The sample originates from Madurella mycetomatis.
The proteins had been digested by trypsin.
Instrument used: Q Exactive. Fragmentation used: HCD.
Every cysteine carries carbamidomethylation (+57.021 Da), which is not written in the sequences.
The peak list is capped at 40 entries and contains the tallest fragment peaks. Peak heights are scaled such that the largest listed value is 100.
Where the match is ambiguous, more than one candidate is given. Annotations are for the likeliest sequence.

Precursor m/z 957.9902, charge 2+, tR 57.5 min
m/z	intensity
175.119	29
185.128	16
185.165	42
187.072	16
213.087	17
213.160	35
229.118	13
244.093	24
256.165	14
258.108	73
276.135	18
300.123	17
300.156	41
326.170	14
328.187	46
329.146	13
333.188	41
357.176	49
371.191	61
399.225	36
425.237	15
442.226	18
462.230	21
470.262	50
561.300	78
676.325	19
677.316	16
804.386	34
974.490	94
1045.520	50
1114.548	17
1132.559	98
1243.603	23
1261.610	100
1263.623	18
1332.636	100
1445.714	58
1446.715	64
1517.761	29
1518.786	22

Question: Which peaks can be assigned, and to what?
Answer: 175.119 is y1 +R, 333.188 is y3 +SA, 462.230 is y4 +E, 561.300 is y5 +V, 676.325 is y6 +D, 804.386 is y7 +Q, 974.490 is y9 +GL, 1045.520 is y10 +A, 1132.559 is y11 +S, 1261.610 is y12 +E, 1332.636 is y13 +A, 1445.714 is y14 +L, 213.160 is b2 +VI, 328.187 is b3 +D, 399.225 is b4 +A, 470.262 is b5 +A, 1114.548 is y11-18, 1243.603 is y12-18, 185.165 is a2, 185.128 is int(AL), 187.072 is int(DA), 229.118 is int(ID), 244.093 is int(QD), 256.165 is int(AAL), 258.108 is int(DAA), 300.156 is int(IDA), 357.176 is int(LQD), 371.191 is int(IDAA), 1446.715 is y14 iso1

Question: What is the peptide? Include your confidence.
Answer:
  VIDAALAESAGLQDVESAR (secure)

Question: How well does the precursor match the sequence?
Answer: That is an error of -1.9 ppm, since the calculated m/z is 957.9920.